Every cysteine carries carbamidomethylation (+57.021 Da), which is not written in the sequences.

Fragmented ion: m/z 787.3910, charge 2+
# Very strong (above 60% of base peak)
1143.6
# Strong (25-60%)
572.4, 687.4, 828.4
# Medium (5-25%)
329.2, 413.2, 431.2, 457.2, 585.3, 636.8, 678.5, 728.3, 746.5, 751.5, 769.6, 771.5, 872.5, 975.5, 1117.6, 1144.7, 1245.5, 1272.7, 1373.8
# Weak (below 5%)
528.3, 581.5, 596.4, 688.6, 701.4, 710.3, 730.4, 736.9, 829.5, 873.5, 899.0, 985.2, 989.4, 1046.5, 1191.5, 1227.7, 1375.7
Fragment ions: {"y3": 329.2, "y5": 457.2, "y6": 585.3, "y7": 771.5, "y8": 828.4, "y9": 975.5, "y10": 1046.5, "y11": 1143.6, "y11^2": 572.4, "y12": 1272.7, "y12^2": 636.8, "y13": 1373.8, "y13^2": 687.4, "y14^2": 736.9, "b4": 431.2, "b5": 528.3, "b7": 746.5, "b9": 989.4, "b10": 1117.6, "b12": 1245.5, "b4-18": 413.2, "b7-18": 728.3, "b12-18": 1227.7, "y8 M+1": 829.5, "y11 M+1": 1144.7}
Proposed sequence: TVTEPAFGWQGAGPR (confidence 0.99)
Mods: none
Elemental formula: C71H104N20O21
Precursor error: -0.7 ppm
Explained intensity: 87%
Backbone bonds with an ion: 11 of 14
Protein: RING-type E3 ubiquitin transferase (OsJ_18429, B9FPF5)
Neutral mass: 1572.767 Da
Stretches of unproven order: G11-A12, G13-R15

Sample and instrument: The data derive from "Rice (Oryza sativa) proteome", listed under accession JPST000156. The biological source of the sample is Oryza sativa. The sample: material: undifferentiated cultured cells; extract: tryptic digest. Proteolytic enzyme: trypsin. Instrument for these spectra: LTQ Orbitrap. Low-resolution MS/MS; allow 0.5 m/z on fragment masses.